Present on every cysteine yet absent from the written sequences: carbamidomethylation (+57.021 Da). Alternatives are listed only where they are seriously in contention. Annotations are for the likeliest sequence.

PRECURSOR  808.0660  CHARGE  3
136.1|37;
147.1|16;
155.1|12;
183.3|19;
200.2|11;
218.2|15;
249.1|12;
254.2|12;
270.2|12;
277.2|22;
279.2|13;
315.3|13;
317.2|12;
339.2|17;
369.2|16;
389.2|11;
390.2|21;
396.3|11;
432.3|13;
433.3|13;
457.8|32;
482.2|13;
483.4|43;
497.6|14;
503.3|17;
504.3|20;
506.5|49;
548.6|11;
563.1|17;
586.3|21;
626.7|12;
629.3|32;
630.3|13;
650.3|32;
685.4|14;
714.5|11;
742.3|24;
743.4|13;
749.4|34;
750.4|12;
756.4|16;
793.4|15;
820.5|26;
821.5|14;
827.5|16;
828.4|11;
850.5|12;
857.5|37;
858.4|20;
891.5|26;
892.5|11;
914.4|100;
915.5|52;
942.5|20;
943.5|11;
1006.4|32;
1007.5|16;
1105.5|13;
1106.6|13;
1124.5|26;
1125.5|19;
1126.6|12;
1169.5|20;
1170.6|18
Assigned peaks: 629.3 y16^3, 1124.5 b20^2, 254.2 b3-H2O
Leading candidate: AEAHEIDELNILHATM[+15.9949]LAMQR, probability 25%; AEAHEIDELNILHATMLAM[+15.9949]QR, probability 20%
Neutral mass: 2421.176 Da

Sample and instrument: The sample was prepared from Salmonella phage SPN3US. Conditions of this sample: material: cells; medium: M9CA medium with glucose. Protease: trypsin. Spectra from Orbitrap Fusion Lumos. Fragment masses are of low resolution, good to about 0.5 m/z.